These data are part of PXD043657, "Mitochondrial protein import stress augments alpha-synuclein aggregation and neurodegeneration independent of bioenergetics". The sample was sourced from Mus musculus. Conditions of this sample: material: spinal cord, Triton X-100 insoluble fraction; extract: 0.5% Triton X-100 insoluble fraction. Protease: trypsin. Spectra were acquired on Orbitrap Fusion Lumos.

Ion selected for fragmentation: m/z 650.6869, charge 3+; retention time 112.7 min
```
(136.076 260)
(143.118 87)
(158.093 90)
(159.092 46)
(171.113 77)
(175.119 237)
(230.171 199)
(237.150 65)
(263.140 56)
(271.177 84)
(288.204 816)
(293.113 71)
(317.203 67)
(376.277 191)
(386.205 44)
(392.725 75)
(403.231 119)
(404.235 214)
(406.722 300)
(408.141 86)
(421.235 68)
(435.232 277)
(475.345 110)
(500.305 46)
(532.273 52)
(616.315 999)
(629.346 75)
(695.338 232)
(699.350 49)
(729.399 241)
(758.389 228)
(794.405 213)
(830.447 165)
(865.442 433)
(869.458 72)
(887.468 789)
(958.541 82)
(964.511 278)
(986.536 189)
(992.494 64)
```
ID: [TMT6plex]-SSPDLTGVVAVYEDLR, probability 99%
Formula: C83[13C]4H141N20[15N]O29; Theoretical neutral mass: 1949.0309 Da; Intensity explained: 80%; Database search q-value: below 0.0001
Marked peaks:
| m/z | ion |
|---|---|
| 175.119 | y1 |
| 288.204 | y2 |
| 403.231 | y3 |
| 532.273 | y4 |
| 695.338 | y5 |
| 794.405 | y6 |
| 865.442 | y7 |
| 964.511 | y8 |
| 317.203 | b1 |
| 404.235 | b2 |
| 616.315 | b4 |
| 729.399 | b5 |
| 830.447 | b6 |
| 887.468 | b7 |
| 986.536 | b8 |
| 158.093 | y1-NH3 |
| 271.177 | y2-NH3 |
| 386.205 | y3-NH3 |
| 869.458 | b7-H2O |
| 958.541 | a8 |
| 143.118 | VA-CO internal |
| 171.113 | VA internal |
| 263.140 | VY internal |
| 293.113 | YE internal |
| 408.141 | YED internal |
| 136.076 | immonium Y |
| 230.171 | whole tag |